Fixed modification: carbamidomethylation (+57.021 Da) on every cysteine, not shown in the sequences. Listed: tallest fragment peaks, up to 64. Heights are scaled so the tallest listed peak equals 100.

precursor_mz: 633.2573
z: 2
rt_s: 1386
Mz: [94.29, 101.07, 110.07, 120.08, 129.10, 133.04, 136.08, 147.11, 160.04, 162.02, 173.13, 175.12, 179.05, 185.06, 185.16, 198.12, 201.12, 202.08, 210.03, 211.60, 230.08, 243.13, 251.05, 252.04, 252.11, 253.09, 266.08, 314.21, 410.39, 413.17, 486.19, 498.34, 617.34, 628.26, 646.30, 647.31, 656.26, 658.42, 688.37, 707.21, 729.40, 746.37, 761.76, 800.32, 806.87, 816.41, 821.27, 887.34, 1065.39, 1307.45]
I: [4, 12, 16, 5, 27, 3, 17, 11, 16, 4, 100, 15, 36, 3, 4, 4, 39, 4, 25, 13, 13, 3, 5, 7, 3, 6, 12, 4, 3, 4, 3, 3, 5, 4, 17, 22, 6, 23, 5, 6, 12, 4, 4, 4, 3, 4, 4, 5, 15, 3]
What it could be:
#1 TVLMNHCSGSC: high, 99%
PTMs: only the fixed ones | Monoisotopic mass: 1264.4999 Da | Share of listed intensity explained: 41% | Backbone bonds with an ion: 6 of 10 | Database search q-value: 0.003 | Order not fixed by the main ion series: T1-V2, H6-G9
Peaks accounted for:
179.05 y1
266.08 y2
707.21 y6
821.27 y7
1065.39 y9
201.12 b2
314.21 b3
173.13 a2
110.07 imm. H
133.04 imm. C(cam)

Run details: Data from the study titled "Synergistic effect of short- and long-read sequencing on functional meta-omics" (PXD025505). Sample conditions: organism: human gut metagenome; material: feces; clinical group: healthy; extract: protein fraction from sequential DNA/RNA/protein extraction, in-gel tryptic digest. Protease for the digest: trypsin. Instrument of acquisition: Q Exactive HF.